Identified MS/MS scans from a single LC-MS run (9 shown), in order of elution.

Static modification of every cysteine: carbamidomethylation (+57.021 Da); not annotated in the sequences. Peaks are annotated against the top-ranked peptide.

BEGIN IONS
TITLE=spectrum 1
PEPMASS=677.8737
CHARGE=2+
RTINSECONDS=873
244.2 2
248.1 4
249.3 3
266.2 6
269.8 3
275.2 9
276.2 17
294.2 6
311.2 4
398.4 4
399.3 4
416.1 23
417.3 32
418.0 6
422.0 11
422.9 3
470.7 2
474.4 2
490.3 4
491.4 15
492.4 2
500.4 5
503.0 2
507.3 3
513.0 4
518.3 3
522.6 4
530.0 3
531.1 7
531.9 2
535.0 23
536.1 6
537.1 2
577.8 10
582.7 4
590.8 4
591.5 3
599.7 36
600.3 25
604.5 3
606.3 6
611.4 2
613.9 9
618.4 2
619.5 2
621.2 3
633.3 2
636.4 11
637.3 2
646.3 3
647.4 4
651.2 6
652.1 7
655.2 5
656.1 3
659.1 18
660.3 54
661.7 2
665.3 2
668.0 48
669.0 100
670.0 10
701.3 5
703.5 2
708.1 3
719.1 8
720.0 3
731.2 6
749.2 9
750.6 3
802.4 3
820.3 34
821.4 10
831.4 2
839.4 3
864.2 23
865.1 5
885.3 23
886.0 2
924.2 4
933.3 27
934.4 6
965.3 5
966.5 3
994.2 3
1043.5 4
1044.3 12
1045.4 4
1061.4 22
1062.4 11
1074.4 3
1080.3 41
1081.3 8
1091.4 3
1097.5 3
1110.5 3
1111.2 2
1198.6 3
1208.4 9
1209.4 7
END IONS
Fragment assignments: 275.2 (y2 +KK) | 491.4 (y4 +TD) | 606.3 (y5 +D) | 719.1 (y6 +L) | 820.3 (y7 +T) | 933.3 (y8 +I) | 1061.4 (y9 +Q) | 1198.6 (y10 +H) | 599.7 (y10^2) | 422.0 (b4) | 535.0 (b5 +I) | 636.4 (b6 +T) | 749.2 (b7 +L) | 864.2 (b8 +D) | 965.3 (b9 +T) | 1080.3 (b10 +D) | 1208.4 (b11 +K) | 1044.3 (y9-17) | 276.2 (b3-18) | 731.2 (b7-18) | 669.0 (precursor-18^2) | 422.9 (b4 M+1) | 492.4 (y4 M+1) | 536.1 (b5 M+1) | 637.3 (b6 M+1) | 720.0 (y6 M+1) | 821.4 (y7 M+1) | 865.1 (b8 M+1) | 934.4 (y8 M+1) | 966.5 (b9 M+1) | 1045.4 (y9-17 M+1) | 1081.3 (b10 M+1) | 1209.4 (b11 M+1)
Assignment: GVHQITLDTDKK 99%

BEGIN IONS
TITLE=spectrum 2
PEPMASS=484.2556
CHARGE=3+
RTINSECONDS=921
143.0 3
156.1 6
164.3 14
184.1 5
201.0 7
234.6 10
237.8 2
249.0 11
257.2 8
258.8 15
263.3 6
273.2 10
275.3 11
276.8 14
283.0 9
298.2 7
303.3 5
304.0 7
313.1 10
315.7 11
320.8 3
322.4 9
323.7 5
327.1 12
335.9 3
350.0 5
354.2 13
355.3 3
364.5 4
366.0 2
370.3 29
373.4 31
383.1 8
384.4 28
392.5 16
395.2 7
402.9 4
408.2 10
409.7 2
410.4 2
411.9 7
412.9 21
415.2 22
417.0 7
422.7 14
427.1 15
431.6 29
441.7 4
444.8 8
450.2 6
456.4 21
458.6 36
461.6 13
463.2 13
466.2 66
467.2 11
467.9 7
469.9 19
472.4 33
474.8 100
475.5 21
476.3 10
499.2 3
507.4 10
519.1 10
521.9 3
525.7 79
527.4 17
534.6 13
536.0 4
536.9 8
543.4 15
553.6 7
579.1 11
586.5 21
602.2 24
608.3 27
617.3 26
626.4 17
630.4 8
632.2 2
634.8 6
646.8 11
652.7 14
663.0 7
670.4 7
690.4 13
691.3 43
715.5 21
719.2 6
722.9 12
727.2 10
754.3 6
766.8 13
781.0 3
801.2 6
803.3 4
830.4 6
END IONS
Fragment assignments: 474.8 (y8^2) | 525.7 (y9^2 +T) | 646.8 (y12^2 +GEG) | 690.4 (y13^2 +S) | 715.5 (b8) | 830.4 (b9 +D) | 466.2 (b10^2 +T) | 327.1 (b4-18)
Assignment: ASGEGTIVDTIYPK 85%

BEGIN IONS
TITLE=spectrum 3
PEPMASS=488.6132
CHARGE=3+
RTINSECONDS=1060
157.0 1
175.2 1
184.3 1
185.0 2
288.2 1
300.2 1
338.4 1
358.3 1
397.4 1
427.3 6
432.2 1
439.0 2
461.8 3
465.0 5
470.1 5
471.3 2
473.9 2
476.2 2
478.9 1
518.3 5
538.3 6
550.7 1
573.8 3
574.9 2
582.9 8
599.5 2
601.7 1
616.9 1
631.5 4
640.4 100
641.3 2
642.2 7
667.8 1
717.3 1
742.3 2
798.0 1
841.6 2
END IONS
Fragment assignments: 439.0 (y3 +TYR) | 538.3 (y4 +V) | 461.8 (y8^2) | 518.3 (y9^2 +I) | 582.9 (y10^2 +E) | 640.4 (y11^2 +D) | 427.3 (y11^3) | 465.0 (y12^3 +I) | 573.8 (y10-18^2)
Assignment: AIDEIKAGKVTYR 99%

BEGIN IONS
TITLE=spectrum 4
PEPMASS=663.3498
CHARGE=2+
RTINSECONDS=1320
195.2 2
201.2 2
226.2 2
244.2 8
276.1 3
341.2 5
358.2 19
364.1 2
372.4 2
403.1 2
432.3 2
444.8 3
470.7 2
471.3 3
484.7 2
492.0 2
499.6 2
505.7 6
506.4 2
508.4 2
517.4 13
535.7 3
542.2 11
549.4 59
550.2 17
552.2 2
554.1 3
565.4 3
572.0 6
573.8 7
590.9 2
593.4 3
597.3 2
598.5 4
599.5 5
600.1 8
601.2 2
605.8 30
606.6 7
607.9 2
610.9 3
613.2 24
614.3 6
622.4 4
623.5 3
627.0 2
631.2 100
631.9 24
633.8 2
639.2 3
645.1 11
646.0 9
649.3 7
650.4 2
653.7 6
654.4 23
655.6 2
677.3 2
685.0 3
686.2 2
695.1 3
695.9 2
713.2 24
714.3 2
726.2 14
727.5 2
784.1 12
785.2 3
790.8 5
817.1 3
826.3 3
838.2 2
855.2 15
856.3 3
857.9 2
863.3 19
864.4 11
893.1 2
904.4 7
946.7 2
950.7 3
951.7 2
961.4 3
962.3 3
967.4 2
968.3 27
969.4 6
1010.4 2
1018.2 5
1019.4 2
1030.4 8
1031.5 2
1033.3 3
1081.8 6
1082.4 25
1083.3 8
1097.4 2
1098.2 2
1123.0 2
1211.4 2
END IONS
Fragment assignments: 358.2 (y3 +NPK) | 542.2 (y5 +AI) | 613.2 (y6 +A) | 726.2 (y7 +I) | 863.3 (y8 +H) | 1010.4 (y9 +M[Oxidation]) | 1097.4 (y10 +S) | 549.4 (y10^2) | 605.8 (y11^2 +I) | 600.1 (b5) | 713.2 (b6 +I) | 784.1 (b7 +A) | 855.2 (b8 +A) | 968.3 (b9 +I) | 1082.4 (b10 +N) | 695.1 (b6-18) | 654.4 (precursor-18^2) | 601.2 (b5 M+1) | 614.3 (y6 M+1) | 714.3 (b6 M+1) | 785.2 (b7 M+1) | 856.3 (b8 M+1) | 864.4 (y8 M+1) | 969.4 (b9 M+1) | 1083.3 (b10 M+1)
Assignment: DISM[Oxidation]HIAAINPK 99%

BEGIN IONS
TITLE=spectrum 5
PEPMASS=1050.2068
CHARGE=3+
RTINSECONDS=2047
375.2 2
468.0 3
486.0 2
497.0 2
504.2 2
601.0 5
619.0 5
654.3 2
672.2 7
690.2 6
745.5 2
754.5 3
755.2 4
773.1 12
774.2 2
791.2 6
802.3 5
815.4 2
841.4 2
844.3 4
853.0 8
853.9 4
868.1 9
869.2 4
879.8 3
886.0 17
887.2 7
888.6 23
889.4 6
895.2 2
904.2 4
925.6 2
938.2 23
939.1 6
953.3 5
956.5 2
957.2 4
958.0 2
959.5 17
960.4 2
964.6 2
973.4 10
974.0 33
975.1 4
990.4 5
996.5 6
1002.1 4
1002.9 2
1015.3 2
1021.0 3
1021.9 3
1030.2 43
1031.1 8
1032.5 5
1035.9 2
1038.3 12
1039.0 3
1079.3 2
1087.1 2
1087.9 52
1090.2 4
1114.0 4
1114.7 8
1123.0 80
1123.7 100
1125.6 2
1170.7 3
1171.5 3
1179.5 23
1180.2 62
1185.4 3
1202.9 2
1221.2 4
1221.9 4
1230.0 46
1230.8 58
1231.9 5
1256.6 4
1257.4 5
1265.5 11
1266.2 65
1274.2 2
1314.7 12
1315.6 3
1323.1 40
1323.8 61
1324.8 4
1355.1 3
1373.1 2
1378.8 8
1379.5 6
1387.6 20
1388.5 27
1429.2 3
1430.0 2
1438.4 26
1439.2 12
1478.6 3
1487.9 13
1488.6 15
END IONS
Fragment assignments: 853.0 (y16^2) | 888.6 (y17^2 +A) | 938.2 (y18^2 +V) | 974.0 (y19^2 +A) | 1030.2 (y20^2 +I) | 1087.9 (y21^2 +D) | 1123.0 (y22^2 +A) | 1179.5 (y23^2 +I) | 1230.0 (y24^2 +T) | 1265.5 (y25^2 +A) | 1323.1 (y26^2 +D) | 1387.6 (y27^2 +E) | 1438.4 (y28^2 +T) | 959.5 (y28^3) | 375.2 (b4) | 504.2 (b5 +E) | 690.2 (b7 +DA) | 791.2 (b8 +T) | 1487.9 (b30^2) | 1378.8 (y27-18^2)
Assignment: SGETEDATIADIAVATNAGQIKTGSLSRTDR 99%

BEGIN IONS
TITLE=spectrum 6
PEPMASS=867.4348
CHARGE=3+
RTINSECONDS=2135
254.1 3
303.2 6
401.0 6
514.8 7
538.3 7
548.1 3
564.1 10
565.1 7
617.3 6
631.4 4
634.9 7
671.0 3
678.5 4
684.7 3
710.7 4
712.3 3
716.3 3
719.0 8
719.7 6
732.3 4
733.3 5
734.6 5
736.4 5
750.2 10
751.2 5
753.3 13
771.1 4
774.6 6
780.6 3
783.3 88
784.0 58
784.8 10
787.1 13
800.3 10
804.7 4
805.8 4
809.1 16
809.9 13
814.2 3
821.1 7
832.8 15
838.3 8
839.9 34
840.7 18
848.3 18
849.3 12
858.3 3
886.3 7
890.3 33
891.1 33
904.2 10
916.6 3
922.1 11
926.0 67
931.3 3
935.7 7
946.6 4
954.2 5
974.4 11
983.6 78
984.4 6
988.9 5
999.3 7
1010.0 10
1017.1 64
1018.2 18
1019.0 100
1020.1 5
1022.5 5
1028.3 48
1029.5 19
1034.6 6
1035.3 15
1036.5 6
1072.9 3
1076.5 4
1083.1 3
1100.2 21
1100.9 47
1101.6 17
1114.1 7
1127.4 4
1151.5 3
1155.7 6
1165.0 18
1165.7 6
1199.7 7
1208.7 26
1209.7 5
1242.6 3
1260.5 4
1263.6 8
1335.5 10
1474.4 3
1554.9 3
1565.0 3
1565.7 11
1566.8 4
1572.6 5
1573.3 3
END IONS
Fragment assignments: 303.2 (y2 +RK) | 719.0 (y6) | 931.3 (y8 +VL) | 1028.3 (y9 +P) | 1127.4 (y10 +V) | 1565.7 (y15) | 783.3 (y15^2) | 839.9 (y16^2 +I) | 890.3 (y17^2 +T) | 926.0 (y18^2 +A) | 983.6 (y19^2 +D) | 1019.0 (y20^2 +A) | 1100.9 (y21^2 +Y) | 1165.0 (y22^2 +E) | 1208.7 (y23^2 +S) | 838.3 (y24^3 +P) | 564.1 (b5) | 750.2 (b7 +AD) | 821.1 (b8 +A) | 922.1 (b9 +T) | 1035.3 (b10 +I) | 1260.5 (b13 +PGA) | 1572.6 (b16 +VNV) | 787.1 (b16^2) | 814.2 (y7-18) | 974.4 (y19-18^2) | 1010.0 (y20-18^2) | 904.2 (b9-18) | 751.2 (b7 M+1) | 1566.8 (y15 M+1)
Assignment: SPSEYADATIPGAVNVPVLGDEDRK 99%

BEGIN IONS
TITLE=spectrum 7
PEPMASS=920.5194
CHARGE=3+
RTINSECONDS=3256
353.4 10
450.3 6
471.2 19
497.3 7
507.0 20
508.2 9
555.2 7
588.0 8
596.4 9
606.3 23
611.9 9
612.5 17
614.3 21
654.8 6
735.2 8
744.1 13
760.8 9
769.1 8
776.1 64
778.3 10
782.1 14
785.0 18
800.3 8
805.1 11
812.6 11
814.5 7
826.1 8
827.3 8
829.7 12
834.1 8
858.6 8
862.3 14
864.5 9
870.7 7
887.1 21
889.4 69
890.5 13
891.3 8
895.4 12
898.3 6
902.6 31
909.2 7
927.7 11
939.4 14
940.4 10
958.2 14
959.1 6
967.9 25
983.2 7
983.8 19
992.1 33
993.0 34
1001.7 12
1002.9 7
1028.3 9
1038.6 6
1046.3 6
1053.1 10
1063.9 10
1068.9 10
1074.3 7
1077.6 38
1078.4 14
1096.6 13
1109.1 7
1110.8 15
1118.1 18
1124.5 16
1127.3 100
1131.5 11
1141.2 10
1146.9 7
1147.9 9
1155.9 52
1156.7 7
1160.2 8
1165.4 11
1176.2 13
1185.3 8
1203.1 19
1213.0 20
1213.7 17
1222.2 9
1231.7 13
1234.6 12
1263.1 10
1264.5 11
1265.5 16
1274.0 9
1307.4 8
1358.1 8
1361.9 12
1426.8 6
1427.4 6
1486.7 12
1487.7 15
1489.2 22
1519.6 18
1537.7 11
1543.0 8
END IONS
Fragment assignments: 450.3 (y4) | 507.0 (y5 +G) | 606.3 (y6 +V) | 776.1 (y8 +GL) | 889.4 (y9 +L) | 1537.7 (y15) | 826.1 (y16^2 +I) | 967.9 (y19^2 +SPV) | 614.3 (b6) | 555.2 (b11^2) | 611.9 (b12^2 +I) | 993.0 (b19^2) | 1077.6 (b21^2 +GL) | 1127.3 (b22^2 +V) | 1155.9 (b23^2 +G) | 1213.0 (b24^2 +D) | 1307.4 (b26^2 +TS) | 895.4 (b9-18) | 1118.1 (b22-18^2) | 890.5 (y9 M+1)
Assignment: LTDKGVIVSPVIGETM[Oxidation]TILGLVGDTSK 90%

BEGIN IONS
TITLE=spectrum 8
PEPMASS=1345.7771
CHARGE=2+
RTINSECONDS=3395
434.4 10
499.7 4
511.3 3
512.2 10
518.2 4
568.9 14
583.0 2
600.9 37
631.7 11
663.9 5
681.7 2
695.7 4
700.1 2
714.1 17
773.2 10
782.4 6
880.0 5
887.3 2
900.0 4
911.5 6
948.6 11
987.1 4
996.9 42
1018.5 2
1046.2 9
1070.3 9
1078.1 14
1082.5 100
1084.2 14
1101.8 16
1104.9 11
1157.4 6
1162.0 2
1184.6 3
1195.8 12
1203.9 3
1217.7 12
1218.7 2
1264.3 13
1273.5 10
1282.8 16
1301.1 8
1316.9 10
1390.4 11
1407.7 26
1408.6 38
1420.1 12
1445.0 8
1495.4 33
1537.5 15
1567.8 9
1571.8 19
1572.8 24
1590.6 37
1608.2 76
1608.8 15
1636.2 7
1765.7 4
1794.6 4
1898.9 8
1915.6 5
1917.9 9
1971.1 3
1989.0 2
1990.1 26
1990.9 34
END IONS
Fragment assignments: 773.2 (y9) | 1082.5 (y12 +PVI) | 1195.8 (y13 +I) | 1282.8 (y14 +S) | 1567.8 (y17 +DAV) | 1765.7 (y19 +VV) | 1990.9 (y21 +PQ) | 1101.8 (y23^2 +LV) | 600.9 (b6) | 1408.6 (b14) | 1608.8 (b16 +SI) | 1917.9 (b19 +PVI) | 1989.0 (b20 +A) | 987.1 (y21-18^2) | 1971.1 (b20-18)
Assignment: TTTIALVPQVVDAVSIPVIAAGGIGDGR 90%

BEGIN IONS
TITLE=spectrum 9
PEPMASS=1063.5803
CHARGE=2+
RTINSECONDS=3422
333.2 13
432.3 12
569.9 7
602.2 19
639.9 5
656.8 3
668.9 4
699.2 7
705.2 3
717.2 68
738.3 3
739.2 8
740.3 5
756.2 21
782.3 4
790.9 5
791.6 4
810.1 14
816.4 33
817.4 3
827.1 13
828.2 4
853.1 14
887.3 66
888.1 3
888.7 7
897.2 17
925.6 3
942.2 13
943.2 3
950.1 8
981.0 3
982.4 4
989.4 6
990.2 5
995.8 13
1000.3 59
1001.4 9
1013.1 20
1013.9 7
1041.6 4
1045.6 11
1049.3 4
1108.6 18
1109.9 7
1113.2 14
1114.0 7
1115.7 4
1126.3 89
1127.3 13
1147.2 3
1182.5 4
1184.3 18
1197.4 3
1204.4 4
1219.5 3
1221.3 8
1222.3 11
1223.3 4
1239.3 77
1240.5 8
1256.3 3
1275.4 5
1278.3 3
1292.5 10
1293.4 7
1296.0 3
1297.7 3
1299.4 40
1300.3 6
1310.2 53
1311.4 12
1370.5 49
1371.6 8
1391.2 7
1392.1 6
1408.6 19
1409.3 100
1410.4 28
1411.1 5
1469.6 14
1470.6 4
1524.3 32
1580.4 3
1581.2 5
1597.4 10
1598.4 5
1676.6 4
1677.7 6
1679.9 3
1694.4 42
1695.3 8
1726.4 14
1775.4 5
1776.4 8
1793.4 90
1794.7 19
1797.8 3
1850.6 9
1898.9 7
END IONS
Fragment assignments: 602.2 (y6) | 717.2 (y7 +D) | 816.4 (y8 +V) | 887.3 (y9 +A) | 1000.3 (y10 +L) | 1113.2 (y11 +I) | 1184.3 (y12 +A) | 1299.4 (y13 +D) | 1370.5 (y14 +A) | 1469.6 (y15 +V) | 1797.8 (y18 +AEQ) | 1898.9 (y19 +T) | 756.2 (b7) | 827.1 (b8 +A) | 942.2 (b9 +D) | 1013.1 (b10 +A) | 1126.3 (b11 +I) | 1239.3 (b12 +L) | 1310.2 (b13 +A) | 1409.3 (b14 +V) | 1850.6 (b19) | 699.2 (y7-18) | 639.9 (b6-17) | 738.3 (b7-18) | 739.2 (b7-17) | 810.1 (b8-17) | 1221.3 (b12-18) | 1222.3 (b12-17) | 1292.5 (b13-18) | 1676.6 (b17-18) | 1677.7 (b17-17) | 817.4 (y8 M+1) | 828.2 (b8 M+1) | 943.2 (b9 M+1) | 1001.4 (y10 M+1) | 1013.9 (b10 M+1) | 1114.0 (y11 M+1) | 1127.3 (b11 M+1) | 1223.3 (b12-17 M+1) | 1240.5 (b12 M+1) | 1300.3 (y13 M+1) | 1311.4 (b13 M+1) | 1371.6 (y14 M+1) | 1410.4 (b14 M+1) | 1470.6 (y15 M+1)
Assignment: NITAEQVADAILAVDGLVGKE 99%

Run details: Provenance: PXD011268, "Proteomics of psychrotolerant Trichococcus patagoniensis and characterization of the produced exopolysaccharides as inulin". Species of origin: Trichococcus patagoniensis. Experimental condition: strain: DSM 18806T; material: cells; treatment: growth at 0 °C; extract: French press lysate, in-gel tryptic digest; fraction: gel slice c. The digestion used trypsin. Fragmentation: CID; instrument: LTQ Orbitrap. Fragment masses are of low resolution, good to about 0.5 m/z.